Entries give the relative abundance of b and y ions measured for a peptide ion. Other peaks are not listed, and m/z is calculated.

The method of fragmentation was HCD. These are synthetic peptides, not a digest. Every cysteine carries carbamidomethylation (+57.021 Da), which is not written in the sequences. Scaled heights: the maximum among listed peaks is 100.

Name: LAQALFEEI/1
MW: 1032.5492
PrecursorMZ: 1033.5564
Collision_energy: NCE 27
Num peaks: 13
132.102 3 y_1
185.128 15 b_2
261.145 2 y_2
313.187 66 b_3
384.224 100 b_4
497.308 59 b_5
537.255 10 y_4
644.377 35 b_6
650.340 10 y_5
721.377 6 y_6
773.419 28 b_7
849.435 4 y_7
902.462 23 b_8

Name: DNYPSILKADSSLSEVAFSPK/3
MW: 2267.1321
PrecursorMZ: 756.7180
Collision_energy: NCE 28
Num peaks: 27
147.113 4 y_1
230.077 65 b_2
244.166 13 y_2
331.198 13 y_3
393.140 10 b_3
478.266 7 y_4
549.303 12 y_5
646.312 2 b_12++
648.372 14 y_6
733.380 6 y_14++
777.414 9 y_7
789.922 8 y_15++
803.393 1 b_7
846.464 6 y_16++
864.446 31 y_8
889.980 9 y_17++
938.507 100 y_18++
977.530 8 y_9
1020.038 11 y_19++
1064.562 3 y_10
1077.060 2 y_20++
1117.552 1 b_10
1151.594 5 y_11
1266.621 8 y_12
1337.658 12 y_13
1404.701 1 b_13
1465.753 6 y_14

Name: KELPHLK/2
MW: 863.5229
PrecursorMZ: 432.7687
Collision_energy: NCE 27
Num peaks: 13
147.113 62 y_1
258.145 9 b_2
260.197 48 y_2
303.174 21 b_5++
359.716 7 b_6++
368.721 7 y_6++
371.229 24 b_3
397.256 21 y_3
494.309 67 y_4
605.341 40 b_5
607.393 41 y_5
718.425 47 b_6
736.435 100 y_6

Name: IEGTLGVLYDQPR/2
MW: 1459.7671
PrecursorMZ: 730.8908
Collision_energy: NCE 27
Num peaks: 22
175.119 2 y_1
243.134 41 b_2
272.172 17 y_2
300.155 14 b_3
400.230 24 y_3
401.203 32 b_4
514.287 9 b_5
515.257 19 y_4
530.793 3 y_9++
571.309 4 b_6
609.828 3 y_11++
670.377 12 b_7
674.349 3 y_12++
678.321 52 y_5
783.461 3 b_8
791.405 87 y_6
890.473 22 y_7
947.495 100 y_8
1060.579 32 y_9
1161.626 5 y_10
1218.648 33 y_11
1347.690 4 y_12

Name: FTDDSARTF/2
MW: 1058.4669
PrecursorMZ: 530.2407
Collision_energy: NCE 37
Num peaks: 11
166.086 4 y_1
249.123 14 b_2
267.134 5 y_2
423.235 5 y_3
494.272 13 y_4
581.304 68 y_5
696.331 58 y_6
793.348 8 b_7
811.358 100 y_7
894.395 8 b_8
912.406 53 y_8

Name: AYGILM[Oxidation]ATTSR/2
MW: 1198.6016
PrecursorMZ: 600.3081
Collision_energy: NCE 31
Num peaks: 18
175.119 11 y_1
235.108 36 b_2
262.151 6 y_2
292.129 84 b_3
341.663 3 y_6++
363.199 11 y_3
398.205 27 y_7++
405.213 16 b_4
454.747 3 y_8++
464.246 19 y_4
483.258 3 y_9++
518.297 3 b_5
535.283 50 y_5
564.790 6 y_10++
682.319 62 y_6
795.403 100 y_7
908.487 11 y_8
965.508 59 y_9

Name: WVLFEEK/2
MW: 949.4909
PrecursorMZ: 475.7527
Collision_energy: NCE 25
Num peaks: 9
147.113 3 y_1
276.155 10 y_2
286.155 27 b_2
399.239 2 b_3
405.198 5 y_3
552.266 19 y_4
665.350 100 y_5
675.350 1 b_5
764.419 31 y_6